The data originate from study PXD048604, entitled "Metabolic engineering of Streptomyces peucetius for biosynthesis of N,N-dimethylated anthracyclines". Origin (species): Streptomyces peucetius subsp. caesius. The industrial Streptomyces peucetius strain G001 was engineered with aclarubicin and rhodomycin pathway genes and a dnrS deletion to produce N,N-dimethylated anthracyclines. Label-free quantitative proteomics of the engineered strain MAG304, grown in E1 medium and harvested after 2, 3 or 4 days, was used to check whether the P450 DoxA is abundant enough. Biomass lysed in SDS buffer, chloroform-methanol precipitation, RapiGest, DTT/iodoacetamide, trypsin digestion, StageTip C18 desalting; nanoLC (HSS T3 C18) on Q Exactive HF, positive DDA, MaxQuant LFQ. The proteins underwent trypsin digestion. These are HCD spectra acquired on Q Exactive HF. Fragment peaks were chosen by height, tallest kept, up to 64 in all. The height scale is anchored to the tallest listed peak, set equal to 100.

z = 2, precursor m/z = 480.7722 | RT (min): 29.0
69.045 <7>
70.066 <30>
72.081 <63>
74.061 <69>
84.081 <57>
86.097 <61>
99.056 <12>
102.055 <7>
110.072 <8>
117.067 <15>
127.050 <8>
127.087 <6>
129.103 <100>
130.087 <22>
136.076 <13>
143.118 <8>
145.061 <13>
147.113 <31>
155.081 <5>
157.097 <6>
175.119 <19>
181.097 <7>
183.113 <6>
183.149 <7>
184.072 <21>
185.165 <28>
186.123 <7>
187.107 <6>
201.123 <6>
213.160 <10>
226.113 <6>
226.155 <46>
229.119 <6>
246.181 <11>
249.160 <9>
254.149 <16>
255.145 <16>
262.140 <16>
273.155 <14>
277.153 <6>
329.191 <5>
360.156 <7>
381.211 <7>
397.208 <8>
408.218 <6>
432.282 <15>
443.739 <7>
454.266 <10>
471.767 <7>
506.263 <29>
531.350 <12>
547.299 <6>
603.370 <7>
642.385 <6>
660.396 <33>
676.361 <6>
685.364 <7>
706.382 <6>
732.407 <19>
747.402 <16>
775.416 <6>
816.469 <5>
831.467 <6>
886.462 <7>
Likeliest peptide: GSGVEVSVVK, probability 99%
Elemental formula: C41H73N11O15 | Mass error: +1.1 ppm | Matched intensity: 40% | Bonds covered: 6 of 9 | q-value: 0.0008 | Neutral mass: 959.530 Da | Residues the ladder does not order: G1-S2, G3-V4, S7-V8
Identified fragments:
72.081  Imm-V
84.081  Imm-K-NH3
102.055  Imm-E
117.067  a2
127.050  b2-H2O
129.103  y1-H2O
130.087  y1-NH3
145.061  b2
147.113  y1
184.072  b3-H2O
246.181  y2
432.282  y4
471.767  p-H2O++
531.350  y5
642.385  y6-H2O
660.396  y6